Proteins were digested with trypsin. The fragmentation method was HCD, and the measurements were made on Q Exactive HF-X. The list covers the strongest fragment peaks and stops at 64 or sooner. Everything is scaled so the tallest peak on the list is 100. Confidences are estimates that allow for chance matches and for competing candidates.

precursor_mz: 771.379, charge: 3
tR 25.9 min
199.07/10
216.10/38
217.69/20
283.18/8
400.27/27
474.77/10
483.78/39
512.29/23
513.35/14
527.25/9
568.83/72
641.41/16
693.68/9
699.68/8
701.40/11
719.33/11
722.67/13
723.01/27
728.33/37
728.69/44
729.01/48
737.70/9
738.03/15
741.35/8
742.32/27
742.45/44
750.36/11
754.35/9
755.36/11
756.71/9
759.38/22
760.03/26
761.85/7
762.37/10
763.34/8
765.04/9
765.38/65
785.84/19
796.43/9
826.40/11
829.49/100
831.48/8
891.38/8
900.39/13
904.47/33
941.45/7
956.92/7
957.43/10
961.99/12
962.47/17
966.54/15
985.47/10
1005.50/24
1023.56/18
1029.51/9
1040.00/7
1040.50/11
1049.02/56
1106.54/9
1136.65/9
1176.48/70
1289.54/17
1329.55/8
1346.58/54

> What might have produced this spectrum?
TNSSDSERSPDLGHSTQIPRK [99%]

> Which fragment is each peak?
b2-NH3 (199.07); b2 (216.10); y3 (400.27); y8-H2O^2 (474.77); y8^2 (483.78); y9^2 (512.29); y4 (513.35); y10^2 (568.83); y5 (641.41); y19^3 (699.68); y20^3 (737.70); y20^3 13C (738.03); b14^2 (742.32); y6 (742.45); prec-H2O^3 (765.38); b15^2 (785.84); y14^2 (796.43); y7 (829.49); b17-H2O^2 (891.38); b17^2 (900.39); y16^2 (904.47); b18^2 (956.92); b18^2 13C (957.43); y17^2 (961.99); y8 (966.54); y18^2 (1005.50); y9 (1023.56); y19-H2O^2 (1040.00); y19-NH3^2 (1040.50); y19^2 (1049.02); y10 (1136.65); b11 (1176.48); b13-NH3 (1329.55); b13 (1346.58)